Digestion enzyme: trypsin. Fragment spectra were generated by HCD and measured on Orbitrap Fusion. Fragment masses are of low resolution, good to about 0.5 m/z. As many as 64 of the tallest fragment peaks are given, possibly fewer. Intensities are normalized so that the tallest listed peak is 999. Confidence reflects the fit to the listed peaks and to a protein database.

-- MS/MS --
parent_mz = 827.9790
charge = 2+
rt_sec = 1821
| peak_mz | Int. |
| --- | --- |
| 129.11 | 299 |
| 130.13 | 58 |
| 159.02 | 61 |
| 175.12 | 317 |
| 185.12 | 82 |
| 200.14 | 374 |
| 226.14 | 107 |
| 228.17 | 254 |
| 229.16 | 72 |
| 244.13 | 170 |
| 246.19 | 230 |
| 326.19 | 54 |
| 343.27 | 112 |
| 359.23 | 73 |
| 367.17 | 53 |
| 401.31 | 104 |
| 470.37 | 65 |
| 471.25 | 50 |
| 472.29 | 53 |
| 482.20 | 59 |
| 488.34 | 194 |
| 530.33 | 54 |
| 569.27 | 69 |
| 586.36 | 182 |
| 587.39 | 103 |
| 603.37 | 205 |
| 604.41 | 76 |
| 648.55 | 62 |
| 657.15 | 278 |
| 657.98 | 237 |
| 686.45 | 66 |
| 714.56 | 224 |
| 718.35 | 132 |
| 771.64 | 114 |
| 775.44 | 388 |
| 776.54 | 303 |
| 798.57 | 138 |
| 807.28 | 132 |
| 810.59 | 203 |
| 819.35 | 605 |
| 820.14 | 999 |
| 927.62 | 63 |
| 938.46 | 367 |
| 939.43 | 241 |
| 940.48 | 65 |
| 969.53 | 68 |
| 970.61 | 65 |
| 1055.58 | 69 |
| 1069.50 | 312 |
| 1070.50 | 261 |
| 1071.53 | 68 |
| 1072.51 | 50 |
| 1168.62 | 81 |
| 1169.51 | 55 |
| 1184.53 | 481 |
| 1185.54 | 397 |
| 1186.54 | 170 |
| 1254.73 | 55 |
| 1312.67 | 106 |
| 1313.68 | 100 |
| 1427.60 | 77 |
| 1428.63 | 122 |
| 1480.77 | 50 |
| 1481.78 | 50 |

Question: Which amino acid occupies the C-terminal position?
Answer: Arginine [R].

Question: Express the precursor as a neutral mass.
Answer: Applying (m/z − 1.00728) × 2 yields 1653.943 Da.

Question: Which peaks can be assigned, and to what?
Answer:
  175.12 y1
  401.31 y3
  530.33 y4
  686.45 y5
  771.64 y12++
  470.37 b4
  969.53 b8
  1254.73 b10
  1480.77 b12
  798.57 y6-NH3
  927.62 y7-NH3
  1055.58 y8-NH3
  1168.62 y9-NH3
  648.55 y10-H2O++
  185.12 a2
  819.35 parent-H2O++
  1169.51 y9-NH3 M+1
  1481.78 b12 M+1

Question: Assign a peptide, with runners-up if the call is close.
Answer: LVEQLKEERELLR [confident]

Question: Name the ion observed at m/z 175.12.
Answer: Ion y1 is the peak at m/z 175.12: the last residue (R), charge 1+.

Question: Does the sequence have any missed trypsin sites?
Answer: 2 in total, after K6 and R9.